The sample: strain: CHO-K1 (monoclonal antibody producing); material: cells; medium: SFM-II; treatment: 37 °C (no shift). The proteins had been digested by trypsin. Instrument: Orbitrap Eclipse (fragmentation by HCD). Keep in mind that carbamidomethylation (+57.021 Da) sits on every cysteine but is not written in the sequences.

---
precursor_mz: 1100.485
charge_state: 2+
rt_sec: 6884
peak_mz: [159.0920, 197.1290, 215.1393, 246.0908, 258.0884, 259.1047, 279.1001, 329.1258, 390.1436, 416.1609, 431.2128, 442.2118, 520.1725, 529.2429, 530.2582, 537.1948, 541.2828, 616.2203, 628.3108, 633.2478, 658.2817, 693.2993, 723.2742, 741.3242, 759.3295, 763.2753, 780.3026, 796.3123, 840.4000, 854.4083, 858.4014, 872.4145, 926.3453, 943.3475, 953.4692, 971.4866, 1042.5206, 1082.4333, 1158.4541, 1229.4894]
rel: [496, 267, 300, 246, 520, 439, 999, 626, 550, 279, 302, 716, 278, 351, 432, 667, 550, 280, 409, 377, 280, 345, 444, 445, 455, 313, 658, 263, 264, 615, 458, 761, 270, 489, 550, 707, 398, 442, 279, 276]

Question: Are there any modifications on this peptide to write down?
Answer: No, there is none to report.

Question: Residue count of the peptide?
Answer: Number of residues: 20.

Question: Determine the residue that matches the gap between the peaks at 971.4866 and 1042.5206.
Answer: They sit 71.0340 apart, and that matches alanine (A) (residue mass 71.0371).

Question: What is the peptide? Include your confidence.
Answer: LTESPCALVASQYGWSGNME
Confidence: 0.99

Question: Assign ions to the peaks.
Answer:
279.1001 y_2+
537.1948 y_5+
723.2742 y_6+
780.3026 y_7+
943.3475 y_8+
1158.4541 y_10+
1229.4894 y_11+
215.1393 b_2+
431.2128 b_4+
759.3295 b_7+
872.4145 b_8+
971.4866 b_9+
1042.5206 b_10+
520.1725 y_5-NH3+
763.2753 y_7-NH3+
926.3453 y_8-NH3+
197.1290 b_2-H2O+
741.3242 b_7-H2O+
854.4083 b_8-H2O+
953.4692 b_9-H2O+
246.0908 int. NM
258.0884 int. PC
259.1047 int. SGN
329.1258 int. PCA
390.1436 int. SGNM
416.1609 int. SPCA
442.2118 int. PCAL
541.2828 int. PCALV
159.0920 imm(W)

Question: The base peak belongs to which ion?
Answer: It is y_2+ at m/z 279.1001: the last 2 residues (ME), charge 1+.

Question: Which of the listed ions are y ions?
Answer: y2, y5, y6, y7, y8, y10 and y11.

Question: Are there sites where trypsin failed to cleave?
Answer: Zero missed sites.